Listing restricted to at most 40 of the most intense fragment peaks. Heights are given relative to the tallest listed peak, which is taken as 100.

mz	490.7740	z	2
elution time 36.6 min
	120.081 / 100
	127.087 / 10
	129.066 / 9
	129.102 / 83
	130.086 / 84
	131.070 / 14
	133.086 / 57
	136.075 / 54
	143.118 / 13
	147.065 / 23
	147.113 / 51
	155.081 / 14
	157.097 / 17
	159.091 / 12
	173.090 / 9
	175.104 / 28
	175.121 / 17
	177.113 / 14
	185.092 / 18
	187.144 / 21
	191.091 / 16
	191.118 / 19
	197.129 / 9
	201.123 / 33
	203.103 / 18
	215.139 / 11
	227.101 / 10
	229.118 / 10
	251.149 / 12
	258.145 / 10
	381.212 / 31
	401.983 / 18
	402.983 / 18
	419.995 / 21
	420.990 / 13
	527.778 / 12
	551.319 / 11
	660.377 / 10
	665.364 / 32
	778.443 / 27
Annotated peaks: 120.081 is immonium F, 130.086 is y1-NH3, 129.102 is y1-H2O, 147.113 is y1, 665.364 is y6, 381.212 is y3, 778.443 is y7, 185.092 is b2-H2O, 203.103 is b2, 551.319 is y5, 258.145 is internal GIS
Top candidate: TTLNGISFK
Certainty: firm
Modifications: none | Formula: C44H73N11O14 | Monoisotopic mass: 979.5338 Da | Bonds covered: 5 of 8 | Residues the ladder does not order: G5-I6, S7-F8

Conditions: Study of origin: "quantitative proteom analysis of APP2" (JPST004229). The sample analysed here came from Arabidopsis thaliana. The protease used was trypsin. Precursors were fragmented using HCD; instrument: Orbitrap Exploris 480.